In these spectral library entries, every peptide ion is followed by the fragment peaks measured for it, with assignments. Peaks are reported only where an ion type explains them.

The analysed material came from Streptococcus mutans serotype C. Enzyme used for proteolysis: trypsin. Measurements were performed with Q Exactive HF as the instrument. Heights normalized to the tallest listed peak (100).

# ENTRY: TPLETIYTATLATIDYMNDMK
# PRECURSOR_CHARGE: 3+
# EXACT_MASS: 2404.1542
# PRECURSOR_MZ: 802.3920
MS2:
171.11 : 7 [a2]
173.09 : 5 [int(TA)]
187.14 : 39 [int(TI-CO)]
197.13 : 5 [int(TI-H2O)]
199.11 : 5 [b2]
201.12 : 5 [int(ID-CO)]
215.14 : 19 [int(TI)]
229.12 : 6 [int(ID)]
278.15 : 31 [y2]
279.10 : 6 [int(DY)]
312.19 : 8 [b3]
340.19 : 20 [int(PLE)]
361.12 : 10 [int(MND)]
393.18 : 19 [y3]
423.22 : 7 [b4-H2O]
441.23 : 23 [b4]
490.20 : 6 [y4-NH3]
507.22 : 36 [y4]
524.28 : 9 [b5-H2O]
542.28 : 8 [b5]
554.32 : 7 [int(PLETI)]
637.35 : 41 [b6-H2O]
638.26 : 32 [y5]
655.37 : 34 [b6]
717.38 : 6 [int(PLETIY)]
800.41 : 19 [b7-H2O]
818.43 : 27 [b7]
901.47 : 26 [b8-H2O]
916.35 : 100 [y7]
919.48 : 16 [b8]
972.49 : 9 [b9-H2O]
990.50 : 7 [b9]
1029.43 : 37 [y8]
1073.54 : 56 [b10-H2O]
1091.56 : 9 [b10]
1130.48 : 53 [y9]
1183.51 : 10 [y10-H2O]
1201.52 : 42 [y10]
Certainty: near certain

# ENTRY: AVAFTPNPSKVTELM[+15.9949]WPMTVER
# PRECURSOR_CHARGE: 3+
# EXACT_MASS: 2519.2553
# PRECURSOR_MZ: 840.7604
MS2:
175.12 : 22 [y1]
242.15 : 41 [b3]
302.15 : 6 [int(AFT-H2O)]
313.19 : 17 [int(PSK)]
320.16 : 15 [int(AFT)]
361.23 : 12 [a4]
389.22 : 5 [b4]
403.23 : 5 [y3]
490.26 : 6 [b5]
504.28 : 5 [y4]
635.33 : 13 [y5]
715.35 : 4 [y6-NH3]
732.37 : 100 [y6]
910.46 : 15 [y15 2+]
918.45 : 50 [y7]
984.01 : 6 [y17-CH4SO 2+]
1001.48 : 15 [y8-CH4SO]
1016.01 : 6 [y17 2+]
1065.48 : 19 [y8]
1178.57 : 7 [y9]
1243.61 : 5 [y10-CH4SO]
1344.66 : 16 [y11-CH4SO]
1345.66 : 20 [y11-CH4SO M+1]
1408.64 : 19 [y11]
1409.65 : 19 [y11 M+1]
1507.71 : 13 [y12]
Certainty: near certain

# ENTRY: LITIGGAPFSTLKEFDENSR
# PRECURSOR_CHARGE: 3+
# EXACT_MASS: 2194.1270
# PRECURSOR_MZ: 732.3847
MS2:
169.10 : 5 [int(AP)]
171.11 : 7 [int(IG)]
175.12 : 19 [y1]
186.09 : 4 [int(GGA)]
187.14 : 66 [int(IT-CO)]
197.13 : 9 [int(IT-H2O)]
199.18 : 100 [a2]
215.14 : 19 [int(IT)]
227.17 : 45 [b2]
228.13 : 7 [int(IGG)]
245.13 : 10 [y2-NH3]
262.15 : 5 [y2]
310.21 : 32 [b3-H2O]
328.22 : 28 [b3]
332.16 : 6 [int(PFS)]
376.19 : 9 [y3]
433.21 : 5 [int(PFST)]
505.24 : 36 [y4]
767.33 : 23 [y6]
776.36 : 6 [y13-H2O 2+]
785.38 : 65 [y13 2+]
820.90 : 7 [y14 2+]
849.42 : 14 [y15 2+]
877.92 : 66 [y16 2+]
896.37 : 49 [y7]
934.45 : 9 [y17 2+]
984.98 : 21 [y18 2+]
1024.47 : 41 [y8]
1119.53 : 6 [y9-H2O]
1137.54 : 25 [y9]
1238.59 : 22 [y10]
1472.72 : 7 [y12]
1569.75 : 52 [y13]
Certainty: near certain